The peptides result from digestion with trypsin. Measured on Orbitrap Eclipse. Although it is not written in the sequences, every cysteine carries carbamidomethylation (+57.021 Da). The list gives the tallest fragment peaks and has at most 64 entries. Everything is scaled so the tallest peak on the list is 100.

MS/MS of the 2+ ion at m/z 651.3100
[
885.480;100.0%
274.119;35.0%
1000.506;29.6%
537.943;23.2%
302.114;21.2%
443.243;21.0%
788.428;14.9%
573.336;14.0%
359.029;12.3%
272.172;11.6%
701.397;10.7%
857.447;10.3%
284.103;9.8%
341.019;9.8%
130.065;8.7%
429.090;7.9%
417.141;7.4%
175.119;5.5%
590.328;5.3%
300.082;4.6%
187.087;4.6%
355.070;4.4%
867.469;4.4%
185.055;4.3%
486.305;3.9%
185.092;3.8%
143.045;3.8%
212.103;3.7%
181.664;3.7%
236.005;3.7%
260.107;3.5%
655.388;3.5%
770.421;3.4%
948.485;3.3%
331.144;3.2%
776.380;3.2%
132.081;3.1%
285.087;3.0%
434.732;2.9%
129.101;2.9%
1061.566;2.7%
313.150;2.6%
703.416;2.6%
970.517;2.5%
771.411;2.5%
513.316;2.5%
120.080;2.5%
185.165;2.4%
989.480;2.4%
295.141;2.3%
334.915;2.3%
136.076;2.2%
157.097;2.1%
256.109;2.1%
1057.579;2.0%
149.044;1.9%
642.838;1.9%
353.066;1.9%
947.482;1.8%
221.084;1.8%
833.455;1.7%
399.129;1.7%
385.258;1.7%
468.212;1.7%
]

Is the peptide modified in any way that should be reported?
Modifications to report: none.

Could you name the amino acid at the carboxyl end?
Arginine [R].

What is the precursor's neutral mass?
Result 1300.605 Da; calc: (m/z − 1.00728) × 2.

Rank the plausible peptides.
{"DWDPSQSTLPR": "99%"}

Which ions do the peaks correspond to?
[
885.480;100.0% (y8)
274.119;35.0% (a2)
1000.506;29.6% (y9)
537.943;23.2% (?)
302.114;21.2% (b2)
443.243;21.0% (y8²⁺)
788.428;14.9% (y7)
573.336;14.0% (y5)
359.029;12.3% (?)
272.172;11.6% (y2)
701.397;10.7% (y6)
857.447;10.3% (?)
284.103;9.8% (b2-H2O)
341.019;9.8% (?)
130.065;8.7% (?)
429.090;7.9% (?)
417.141;7.4% (b3)
175.119;5.5% (y1)
590.328;5.3% (?)
300.082;4.6% (?)
187.087;4.6% (?)
355.070;4.4% (?)
867.469;4.4% (y8-H2O)
185.055;4.3% (?)
486.305;3.9% (y4)
185.092;3.8% (internal PS)
143.045;3.8% (?)
212.103;3.7% (?)
181.664;3.7% (?)
236.005;3.7% (?)
260.107;3.5% (?)
655.388;3.5% (?)
770.421;3.4% (y7-H2O)
948.485;3.3% (?)
331.144;3.2% (?)
776.380;3.2% (?)
132.081;3.1% (?)
285.087;3.0% (?)
434.732;2.9% (y8-NH3²⁺)
129.101;2.9% (?)
1061.566;2.7% (?)
313.150;2.6% (internal PSQ)
703.416;2.6% (?)
970.517;2.5% (?)
771.411;2.5% (?)
513.316;2.5% (?)
120.080;2.5% (?)
185.165;2.4% (?)
989.480;2.4% (?)
295.141;2.3% (internal PSQ-H2O)
334.915;2.3% (?)
136.076;2.2% (?)
157.097;2.1% (internal PS-CO)
256.109;2.1% (?)
1057.579;2.0% (?)
149.044;1.9% (?)
642.838;1.9% (?)
353.066;1.9% (?)
947.482;1.8% (?)
221.084;1.8% (?)
833.455;1.7% (?)
399.129;1.7% (b3-H2O)
385.258;1.7% (y3)
468.212;1.7% (?)
]
Probable co-eluting peptide: MGAAISDAAPQLR (2+, m/z 650.84): 260.107 -> b3 | 331.144 -> b4 | 513.316 -> y4 | 655.388 -> y6 | 857.447 -> y8